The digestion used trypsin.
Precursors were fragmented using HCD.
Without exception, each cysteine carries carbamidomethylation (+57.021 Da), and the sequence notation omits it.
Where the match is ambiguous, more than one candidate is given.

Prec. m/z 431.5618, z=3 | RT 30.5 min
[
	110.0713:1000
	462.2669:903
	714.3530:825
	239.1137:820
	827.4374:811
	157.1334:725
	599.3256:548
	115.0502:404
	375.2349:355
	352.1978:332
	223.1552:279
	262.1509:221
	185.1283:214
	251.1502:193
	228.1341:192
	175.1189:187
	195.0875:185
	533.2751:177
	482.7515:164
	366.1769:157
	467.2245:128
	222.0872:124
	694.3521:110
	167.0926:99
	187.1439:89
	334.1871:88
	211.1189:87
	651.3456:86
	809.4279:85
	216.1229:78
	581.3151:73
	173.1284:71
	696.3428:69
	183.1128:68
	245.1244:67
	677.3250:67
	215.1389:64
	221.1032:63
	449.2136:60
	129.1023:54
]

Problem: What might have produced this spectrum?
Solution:
1. (carb)-ALTHIDHSLSR (0.99)

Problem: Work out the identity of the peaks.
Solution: 110.0713 = imm(H) | 115.0502 = b1 | 175.1189 = y1 | 187.1439 = int. LT-28 | 211.1189 = int. TH-28 | 215.1389 = int. LT | 221.1032 = int. TH-18 | 223.1552 = int. HI-28 | 228.1341 = b2 | 239.1137 = int. TH | 245.1244 = y2-17 | 251.1502 = int. HI | 262.1509 = y2 | 334.1871 = int. LTH-18 | 352.1978 = int. LTH | 366.1769 = int. HID | 375.2349 = y3 | 462.2669 = y4 | 467.2245 = int. THID | 482.7515 = y8^2+ | 533.2751 = y9^2+ | 581.3151 = y5-18 | 599.3256 = y5 | 694.3521 = b6 | 696.3428 = y6-18 | 714.3530 = y6 | 809.4279 = y7-18 | 827.4374 = y7

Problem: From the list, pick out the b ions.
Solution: b1, b2 and b6.

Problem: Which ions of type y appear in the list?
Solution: y1, y2, y3, y4, y5, y6, y7, y8 and y9.

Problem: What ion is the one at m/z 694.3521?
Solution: The ion b6 accounts for m/z 694.3521: the first 6 residues (ALTHID), charge 1+.